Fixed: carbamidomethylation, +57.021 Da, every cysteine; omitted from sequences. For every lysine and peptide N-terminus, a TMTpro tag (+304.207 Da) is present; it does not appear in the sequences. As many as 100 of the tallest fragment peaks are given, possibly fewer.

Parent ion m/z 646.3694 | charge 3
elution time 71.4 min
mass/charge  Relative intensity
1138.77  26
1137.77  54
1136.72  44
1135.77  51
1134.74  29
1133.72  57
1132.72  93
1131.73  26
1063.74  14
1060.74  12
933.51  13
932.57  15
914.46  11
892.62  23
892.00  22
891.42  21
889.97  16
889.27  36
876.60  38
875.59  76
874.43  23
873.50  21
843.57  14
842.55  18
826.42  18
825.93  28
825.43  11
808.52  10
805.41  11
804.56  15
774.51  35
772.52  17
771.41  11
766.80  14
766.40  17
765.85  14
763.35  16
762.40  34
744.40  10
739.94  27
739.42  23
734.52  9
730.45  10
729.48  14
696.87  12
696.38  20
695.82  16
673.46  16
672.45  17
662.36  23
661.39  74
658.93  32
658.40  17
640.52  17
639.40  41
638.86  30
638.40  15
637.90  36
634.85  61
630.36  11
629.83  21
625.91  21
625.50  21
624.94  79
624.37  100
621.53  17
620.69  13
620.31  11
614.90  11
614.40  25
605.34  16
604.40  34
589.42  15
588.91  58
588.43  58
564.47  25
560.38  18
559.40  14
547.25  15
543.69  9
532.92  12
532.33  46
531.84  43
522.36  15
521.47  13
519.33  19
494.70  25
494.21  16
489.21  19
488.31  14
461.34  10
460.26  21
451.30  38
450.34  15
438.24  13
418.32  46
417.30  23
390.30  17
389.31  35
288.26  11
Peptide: GTTLQSLGLTGGSATIR - firm
Modified residues: only the fixed ones; Calculated mass: 1936.0914 Da; Mass error: -2.6 ppm; Intensity explained: 28%; Backbone bonds with an ion: 11 of 16; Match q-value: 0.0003; Stretches of unproven order: G1-T3, L4-Q5, G12-S13, I16-R17
Peak labels:
288.26 → y2
389.31 → y3
438.24 → y9++
460.26 → y4
531.84 → b8++
564.47 → b3
588.43 → b9++
604.40 → y6
605.34 → y6 M+1
661.39 → y7
662.36 → y7 M+1
739.42 → b13++
762.40 → y8
763.35 → y8 M+1
875.59 → y9
876.60 → y9 M+1
892.62 → b6
932.57 → y10
1132.72 → y12
1133.72 → y12 M+1

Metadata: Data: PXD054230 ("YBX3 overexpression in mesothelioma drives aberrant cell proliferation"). The sample was taken from Homo sapiens. Recorded for this sample: material: cultured cells; mixed conditions: mesothelioma patient-derived cell lines 7T, 8T, 13T and healthy primary control cells. The peptides come from proteins digested with trypsin. Run on Orbitrap Fusion Lumos, fragmented with CID. Fragment masses are of low resolution, good to about 0.5 m/z.